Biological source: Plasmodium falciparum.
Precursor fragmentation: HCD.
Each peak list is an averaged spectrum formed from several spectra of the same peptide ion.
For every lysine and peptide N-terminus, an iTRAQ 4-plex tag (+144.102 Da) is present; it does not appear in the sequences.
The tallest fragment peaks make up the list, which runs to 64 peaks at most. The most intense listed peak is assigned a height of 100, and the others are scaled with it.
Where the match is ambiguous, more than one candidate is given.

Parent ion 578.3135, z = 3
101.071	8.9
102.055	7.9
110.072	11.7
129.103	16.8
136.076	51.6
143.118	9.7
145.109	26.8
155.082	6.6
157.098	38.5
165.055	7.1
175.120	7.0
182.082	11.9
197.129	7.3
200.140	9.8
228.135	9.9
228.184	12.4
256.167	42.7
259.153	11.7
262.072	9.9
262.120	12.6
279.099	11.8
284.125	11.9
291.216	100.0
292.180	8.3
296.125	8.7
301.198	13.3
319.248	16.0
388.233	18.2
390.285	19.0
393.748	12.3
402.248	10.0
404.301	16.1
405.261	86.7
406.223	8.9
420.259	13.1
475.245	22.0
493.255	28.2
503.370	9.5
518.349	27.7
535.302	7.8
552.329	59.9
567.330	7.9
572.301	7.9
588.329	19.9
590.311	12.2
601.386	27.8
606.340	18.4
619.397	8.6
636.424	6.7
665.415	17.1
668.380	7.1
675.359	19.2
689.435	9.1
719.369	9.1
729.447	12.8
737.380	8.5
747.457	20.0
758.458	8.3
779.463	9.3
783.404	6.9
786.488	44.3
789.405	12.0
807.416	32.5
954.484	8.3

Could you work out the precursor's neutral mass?
From (m/z − 1.00728) × 3 we get 1731.919 Da.

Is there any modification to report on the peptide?
No modifications to list.

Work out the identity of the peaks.
291.216 = y1 +K, 405.261 = y2 +N, 552.329 = y3 +F, 665.415 = y4 +L, 779.463 = y5 +N, 259.153 = b1 +N, 406.223 = b2 +F, 493.255 = b3 +S, 606.340 = b4 +L, 807.416 = b6 +SN, 954.484 = b7 +F, 388.233 = y2-NH3, 535.302 = y3-NH3, 475.245 = b3-H2O, 588.329 = b4-H2O, 675.359 = b5-H2O, 789.405 = b6-H2O, 200.140 = int(NL-CO), 228.135 = int(NL), 262.120 = int(NF), 145.109 = whole tag

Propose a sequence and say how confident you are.
NFSLSNFNLFNK (confidence 99%)

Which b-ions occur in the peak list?
b1, b2, b3, b4, b6 and b7.